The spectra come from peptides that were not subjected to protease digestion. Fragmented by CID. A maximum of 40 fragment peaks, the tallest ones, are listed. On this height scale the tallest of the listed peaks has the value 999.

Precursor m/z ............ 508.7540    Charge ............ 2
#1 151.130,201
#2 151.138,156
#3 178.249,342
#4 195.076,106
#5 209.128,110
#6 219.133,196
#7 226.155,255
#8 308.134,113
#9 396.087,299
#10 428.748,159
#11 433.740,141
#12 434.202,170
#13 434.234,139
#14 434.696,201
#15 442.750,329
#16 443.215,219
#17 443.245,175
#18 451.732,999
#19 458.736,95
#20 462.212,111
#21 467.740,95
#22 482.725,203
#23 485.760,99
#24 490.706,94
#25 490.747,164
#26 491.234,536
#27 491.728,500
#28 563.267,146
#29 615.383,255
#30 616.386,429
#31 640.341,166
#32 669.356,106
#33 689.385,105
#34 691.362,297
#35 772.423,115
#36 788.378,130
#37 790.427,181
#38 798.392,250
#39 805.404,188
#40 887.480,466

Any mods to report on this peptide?
No modifications to list.

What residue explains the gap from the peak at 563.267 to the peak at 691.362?
Gap of 128.095 observed, consistent with residue mass 128.095 for lysine (K).

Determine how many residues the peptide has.
It contains 9 residues.

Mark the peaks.
219.133 (y2) | 563.267 (y5) | 691.362 (y6) | 805.404 (y7) | 451.732 (y8^2) | 788.378 (y7-NH3) | 195.076 (b2-NH3) | 308.134 (b3-H2O) | 434.202 (b8-H2O^2) | 434.696 (b8-NH3^2)

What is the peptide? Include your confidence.
  NPNKTENSL: confident, 99%

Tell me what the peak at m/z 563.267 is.
It is y5 at m/z 563.267: the last 5 residues (TENSL), charge 1+.

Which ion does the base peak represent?
The signal at m/z 451.732 corresponds to y8^2, namely the last 8 residues (PNKTENSL), charge 2+.

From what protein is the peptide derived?
PHD finger protein 3 (PHF3, Q92576), residues 352 to 360.

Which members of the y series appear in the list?
y2, y5, y6, y7 and y8.